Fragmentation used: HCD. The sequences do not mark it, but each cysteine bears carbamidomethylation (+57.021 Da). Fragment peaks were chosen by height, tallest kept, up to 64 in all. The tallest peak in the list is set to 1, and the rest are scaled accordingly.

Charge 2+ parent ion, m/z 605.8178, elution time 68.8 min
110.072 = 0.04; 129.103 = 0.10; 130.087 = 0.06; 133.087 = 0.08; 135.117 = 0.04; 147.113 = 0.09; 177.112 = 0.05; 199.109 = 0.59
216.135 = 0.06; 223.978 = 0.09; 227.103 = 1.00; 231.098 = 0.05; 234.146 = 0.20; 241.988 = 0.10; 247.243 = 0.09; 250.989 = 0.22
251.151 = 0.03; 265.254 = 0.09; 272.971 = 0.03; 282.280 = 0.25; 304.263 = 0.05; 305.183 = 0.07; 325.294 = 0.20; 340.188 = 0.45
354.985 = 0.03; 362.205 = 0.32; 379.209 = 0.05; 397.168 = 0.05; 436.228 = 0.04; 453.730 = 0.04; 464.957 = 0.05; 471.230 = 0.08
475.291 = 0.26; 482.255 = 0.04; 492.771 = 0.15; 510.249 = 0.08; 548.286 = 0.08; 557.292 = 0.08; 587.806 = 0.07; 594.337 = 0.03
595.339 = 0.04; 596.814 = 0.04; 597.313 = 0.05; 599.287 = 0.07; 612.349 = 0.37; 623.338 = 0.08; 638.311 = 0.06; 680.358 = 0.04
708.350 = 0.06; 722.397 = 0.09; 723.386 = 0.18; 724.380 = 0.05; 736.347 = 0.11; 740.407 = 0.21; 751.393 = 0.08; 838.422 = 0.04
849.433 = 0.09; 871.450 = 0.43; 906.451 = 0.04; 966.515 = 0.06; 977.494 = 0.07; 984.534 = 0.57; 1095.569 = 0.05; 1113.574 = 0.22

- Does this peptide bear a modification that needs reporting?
  Negative.

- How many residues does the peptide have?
  Residues: 11.

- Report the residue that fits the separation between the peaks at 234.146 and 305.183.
  gap=71.037; residue=alanine (A); residue mass=71.037

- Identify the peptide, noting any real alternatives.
  - PELMQHLGASK (99%)

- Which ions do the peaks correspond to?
  147.113 (y1), 234.146 (y2), 305.183 (y3), 362.205 (y4), 475.291 (y5), 612.349 (y6), 740.407 (y7), 871.450 (y8), 436.228 (y8²⁺), 984.534 (y9), 492.771 (y9²⁺), 1113.574 (y10), 557.292 (y10²⁺), 227.103 (b2), 340.188 (b3), 471.230 (b4), 599.287 (b5), 736.347 (b6), 849.433 (b7), 906.451 (b8), 453.730 (b8²⁺), 977.494 (b9), 129.103 (y1-H2O), 130.087 (y1-NH3), 216.135 (y2-H2O), 594.337 (y6-H2O), 722.397 (y7-H2O), 723.386 (y7-NH3), 966.515 (y9-H2O), 1095.569 (y10-H2O), 548.286 (y10-H2O²⁺), 199.109 (a2), 708.350 (a6), 596.814 (precursor-H2O²⁺), 251.151 (HL internal), 379.209 (QHL internal), 397.168 (MQH internal), 510.249 (LMQH internal), 110.072 (H immonium), 597.313 (precursor-H2O²⁺ isotope)